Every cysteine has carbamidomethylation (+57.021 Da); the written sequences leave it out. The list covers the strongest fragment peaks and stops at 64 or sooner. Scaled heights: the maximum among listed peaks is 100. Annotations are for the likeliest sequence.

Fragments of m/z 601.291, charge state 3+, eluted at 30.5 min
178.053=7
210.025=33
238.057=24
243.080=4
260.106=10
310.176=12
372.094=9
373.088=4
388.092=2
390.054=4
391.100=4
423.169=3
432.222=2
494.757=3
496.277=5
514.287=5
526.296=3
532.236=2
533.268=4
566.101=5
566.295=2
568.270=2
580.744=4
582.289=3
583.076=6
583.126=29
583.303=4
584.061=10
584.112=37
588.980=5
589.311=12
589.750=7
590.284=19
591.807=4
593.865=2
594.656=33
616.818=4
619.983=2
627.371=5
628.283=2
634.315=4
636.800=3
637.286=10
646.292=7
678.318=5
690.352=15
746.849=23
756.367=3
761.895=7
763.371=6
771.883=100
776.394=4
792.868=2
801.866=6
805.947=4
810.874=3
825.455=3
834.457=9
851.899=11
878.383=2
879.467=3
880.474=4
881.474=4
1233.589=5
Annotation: 310.176: y2 +YK, 776.394: y6, 566.295: y10++, 616.818: y11++ +T, 690.352: y12++ +F, 771.883: y13++ +Y, 851.899: y14++ +C, 568.270: y14+++, 260.106: b2 +VC, 423.169: b3 +Y, 746.849: b13++, 763.371: y13-NH3++
Shortlist:
* VCYFTANGITHIDYK, probability 99%
Mods: only the fixed ones
Formula: C82H120N20O24S
Matched intensity: 33%
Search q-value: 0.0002
Source protein: Small ribosomal subunit protein bS18 (rpsR, P66467)
Location: 15-29
Order not shown by the fragments: A6-I9, T10-D13, Y14-K15

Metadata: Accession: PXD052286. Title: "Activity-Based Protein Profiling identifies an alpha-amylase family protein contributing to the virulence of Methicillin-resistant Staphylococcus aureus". This sample is of Staphylococcus aureus origin. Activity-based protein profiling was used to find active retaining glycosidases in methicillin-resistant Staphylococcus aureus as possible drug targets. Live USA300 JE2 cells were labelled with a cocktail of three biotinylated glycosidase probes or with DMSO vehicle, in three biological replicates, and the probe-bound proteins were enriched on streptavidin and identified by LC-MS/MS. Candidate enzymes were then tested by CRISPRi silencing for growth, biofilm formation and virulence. Sample conditions: strain: USA300 JE2; material: cells; medium: tryptic soy agar with 100 mM MgCl2; time: 24 h growth; extract: streptavidin enrichment of probe-labelled proteins. The peptides result from digestion with trypsin. Fragmentation: CID; instrument: LTQ Orbitrap.